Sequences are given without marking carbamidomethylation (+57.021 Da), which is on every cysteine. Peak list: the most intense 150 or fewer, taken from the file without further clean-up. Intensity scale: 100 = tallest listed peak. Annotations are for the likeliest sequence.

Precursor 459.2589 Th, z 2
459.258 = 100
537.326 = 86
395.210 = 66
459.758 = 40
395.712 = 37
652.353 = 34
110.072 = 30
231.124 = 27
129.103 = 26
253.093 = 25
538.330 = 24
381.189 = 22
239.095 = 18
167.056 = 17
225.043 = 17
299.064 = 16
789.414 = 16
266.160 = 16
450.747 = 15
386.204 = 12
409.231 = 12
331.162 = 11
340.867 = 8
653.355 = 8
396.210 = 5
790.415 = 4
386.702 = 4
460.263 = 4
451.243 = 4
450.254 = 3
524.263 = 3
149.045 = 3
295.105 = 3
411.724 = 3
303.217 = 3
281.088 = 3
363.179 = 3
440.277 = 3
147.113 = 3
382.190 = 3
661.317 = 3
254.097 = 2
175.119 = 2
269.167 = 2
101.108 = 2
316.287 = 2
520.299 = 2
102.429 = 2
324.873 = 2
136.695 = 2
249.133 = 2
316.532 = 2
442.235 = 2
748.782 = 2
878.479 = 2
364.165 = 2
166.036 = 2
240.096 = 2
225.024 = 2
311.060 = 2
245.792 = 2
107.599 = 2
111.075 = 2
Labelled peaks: y1 +K = 147.113, y2 +R = 303.217, y3 +H = 440.277, y4 +P = 537.326, y4^2 = 269.167, y5 +D = 652.353, y6 +H = 789.414, y6^2 = 395.210, b2 +KH = 266.160, b3 +D = 381.189, b6^2 +PHR = 386.204, y1-H2O = 129.103, y4-NH3 = 520.299, b2-NH3 = 249.133, b3-H2O = 363.179, b3-NH3 = 364.165, a1 = 101.108, precursor-H2O^2 = 450.254, precursor-NH3^2 = 450.747, precursor^2 = 459.258, internal HD = 253.093, immonium H = 110.072, immonium H isotope = 111.075, internal HD isotope = 254.097, b3 isotope = 382.190, b6^2 isotope = 386.702, y6^2 isotope = 395.712, y6^2 2nd isotope = 396.210, precursor^2 isotope = 459.758, precursor^2 2nd isotope = 460.263, y4 isotope = 538.330, y5 isotope = 653.355, y6 isotope = 790.415
Proposed sequence: KHDPHRK
ID confidence: very strong, 99%
Modified residues: none
Molecular formula: C39H64N16O10
Share of listed intensity explained: 77%
Backbone bonds with an ion: 6 of 6
Protein: 5'-3' exoribonuclease 1 (XRN1, Q8IZH2)
Position in protein: 1286-1292
Taxon: Homo sapiens
Neutral mass: 916.503 Da
Order taken from the database: none

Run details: The origin of the sample is Homo sapiens. Enzymatic digestion was performed using trypsin. Fragmentation | HCD.